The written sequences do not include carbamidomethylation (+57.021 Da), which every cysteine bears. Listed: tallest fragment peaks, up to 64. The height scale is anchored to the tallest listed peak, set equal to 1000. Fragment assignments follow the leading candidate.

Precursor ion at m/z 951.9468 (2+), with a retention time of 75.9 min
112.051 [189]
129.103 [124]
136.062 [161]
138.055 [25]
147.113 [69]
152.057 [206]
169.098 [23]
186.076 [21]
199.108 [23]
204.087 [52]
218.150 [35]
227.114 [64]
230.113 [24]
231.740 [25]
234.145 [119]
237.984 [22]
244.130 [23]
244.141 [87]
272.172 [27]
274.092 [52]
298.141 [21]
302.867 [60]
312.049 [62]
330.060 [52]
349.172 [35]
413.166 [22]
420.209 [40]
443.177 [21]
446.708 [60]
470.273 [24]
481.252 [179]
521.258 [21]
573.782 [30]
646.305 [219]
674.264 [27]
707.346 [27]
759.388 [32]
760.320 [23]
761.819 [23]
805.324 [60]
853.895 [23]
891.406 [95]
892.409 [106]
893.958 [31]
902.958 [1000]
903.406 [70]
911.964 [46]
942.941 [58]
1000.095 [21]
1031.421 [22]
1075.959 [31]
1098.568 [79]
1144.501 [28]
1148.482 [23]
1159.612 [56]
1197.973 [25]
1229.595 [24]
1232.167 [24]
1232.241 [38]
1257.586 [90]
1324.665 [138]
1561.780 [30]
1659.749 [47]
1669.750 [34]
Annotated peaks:
147.113 → y1
234.145 → y2
349.172 → y3
420.209 → y4
646.305 → y6
759.388 → y7
1098.568 → y10
1324.665 → y12
1659.749 → y15
244.141 → b2
805.324 → b7
1031.421 → b9
1144.501 → b10
1257.586 → b11
1669.750 → b15
129.103 → y1-H2O
1561.780 → y15-H3PO4
227.114 → b2-NH3
481.252 → b5-H3PO4
707.346 → b7-H3PO4
443.177 → b8-NH3++
1159.612 → b11-H3PO4
1229.595 → a11
902.958 → precursor-H3PO4++
942.941 → precursor-H2O++
169.098 → internal PA
298.141 → internal PEA
413.166 → internal PEAD
Best hit: SRPAS[Phospho]PEPELLPEADSK - 99%
Mods: phosphorylation on S5; Formula: C78H128N21O32P; Monoisotopic mass: 1901.8772 Da; Error: +1.0 ppm; Matched intensity: 60%; Bond coverage: 10 of 16; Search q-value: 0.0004; Species: Homo sapiens

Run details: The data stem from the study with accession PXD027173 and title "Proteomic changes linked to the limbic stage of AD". The biological source of the sample is Homo sapiens. Sample conditions: material: brain tissue, entorhinal cortex; clinical group: Alzheimer's disease (Braak stage III-IV); extract: Fe(III)-IMAC phosphopeptide enrichment. The digesting enzyme was trypsin. The instrument in this experiment was Q Exactive HF; ions were fragmented by HCD.